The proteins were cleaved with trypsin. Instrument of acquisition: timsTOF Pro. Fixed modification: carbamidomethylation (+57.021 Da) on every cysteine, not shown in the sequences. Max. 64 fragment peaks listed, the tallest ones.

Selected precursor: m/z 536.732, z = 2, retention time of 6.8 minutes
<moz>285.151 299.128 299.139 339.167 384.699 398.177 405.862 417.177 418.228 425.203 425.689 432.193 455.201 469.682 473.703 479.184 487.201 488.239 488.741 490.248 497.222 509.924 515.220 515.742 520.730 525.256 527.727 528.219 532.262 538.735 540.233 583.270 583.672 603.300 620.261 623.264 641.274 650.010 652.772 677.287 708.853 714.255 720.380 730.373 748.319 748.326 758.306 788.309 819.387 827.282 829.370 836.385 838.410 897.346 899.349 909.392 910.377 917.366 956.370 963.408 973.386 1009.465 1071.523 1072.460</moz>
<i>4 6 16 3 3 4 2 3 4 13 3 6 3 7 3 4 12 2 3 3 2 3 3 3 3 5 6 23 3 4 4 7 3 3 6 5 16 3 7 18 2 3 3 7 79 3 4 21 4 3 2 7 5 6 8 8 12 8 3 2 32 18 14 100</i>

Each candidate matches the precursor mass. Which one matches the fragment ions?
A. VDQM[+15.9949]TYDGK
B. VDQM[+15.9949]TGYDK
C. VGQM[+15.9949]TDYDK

The answer is C. Matched b and y ions by option: 3 for A, 4 for B and 8 for C.

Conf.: almost certain
Fragment matches: 285.151 -> b3; 425.203 -> y3; 432.193 -> b4; 455.201 -> y8-CH4SO(2+); 487.201 -> y8(2+); 515.220 -> b5-H2O; 527.727 -> p-H2O(2+); 528.219 -> p-NH3(2+); 540.233 -> y4; 623.264 -> y5-H2O; 641.274 -> y5; 788.309 -> y6; 899.349 -> y7-NH3; 909.392 -> y8-CH4SO; 956.370 -> y8-NH3; 973.386 -> y8; 1072.460 -> p